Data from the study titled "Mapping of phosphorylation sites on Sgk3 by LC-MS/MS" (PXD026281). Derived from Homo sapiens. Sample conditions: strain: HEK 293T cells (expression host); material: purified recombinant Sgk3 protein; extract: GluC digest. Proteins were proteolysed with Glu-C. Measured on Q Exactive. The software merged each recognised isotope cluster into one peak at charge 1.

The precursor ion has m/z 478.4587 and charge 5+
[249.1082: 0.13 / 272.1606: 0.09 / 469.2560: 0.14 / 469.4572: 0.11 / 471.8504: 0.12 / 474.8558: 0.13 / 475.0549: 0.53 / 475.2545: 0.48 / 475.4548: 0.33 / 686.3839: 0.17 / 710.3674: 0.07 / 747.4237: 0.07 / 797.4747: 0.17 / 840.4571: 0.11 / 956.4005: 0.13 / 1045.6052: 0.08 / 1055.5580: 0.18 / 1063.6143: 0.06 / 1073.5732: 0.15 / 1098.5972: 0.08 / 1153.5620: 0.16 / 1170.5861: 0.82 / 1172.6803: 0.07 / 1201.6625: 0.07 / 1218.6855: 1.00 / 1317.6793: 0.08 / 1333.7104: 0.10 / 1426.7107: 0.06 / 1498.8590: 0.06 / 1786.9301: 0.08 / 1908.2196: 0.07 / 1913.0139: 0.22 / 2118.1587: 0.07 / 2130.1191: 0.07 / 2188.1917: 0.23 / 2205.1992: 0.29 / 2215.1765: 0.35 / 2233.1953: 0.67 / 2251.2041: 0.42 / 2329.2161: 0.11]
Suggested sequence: RIRQKDEEDKARFRGIFSH
Confidence in the match: 0.90
Competing matches: -
Modified residues: none; Intensity explained: 63%; Bonds covered: 4 of 18; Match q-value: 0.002; Taxon: Homo sapiens; Neutral mass: 2387.257 Da; Order not fixed by the main ion series: R1-D6, K10-S18
Labelled peaks:
m/z 474.8558: precursor-H2O 5+
m/z 475.0549: precursor-NH3 5+
m/z 475.2545: precursor-NH3 5+ isotope
m/z 475.4548: precursor-NH3 5+ 2nd isotope
m/z 797.4747: b(6)
m/z 1055.5580: b(8)
m/z 1153.5620: b(9)-NH3
m/z 1170.5861: b(9)
m/z 1201.6625: y(10)-NH3
m/z 1218.6855: y(10)
m/z 1333.7104: y(11)
m/z 2205.1992: a(18)
m/z 2215.1765: b(18)-H2O
m/z 2233.1953: b(18)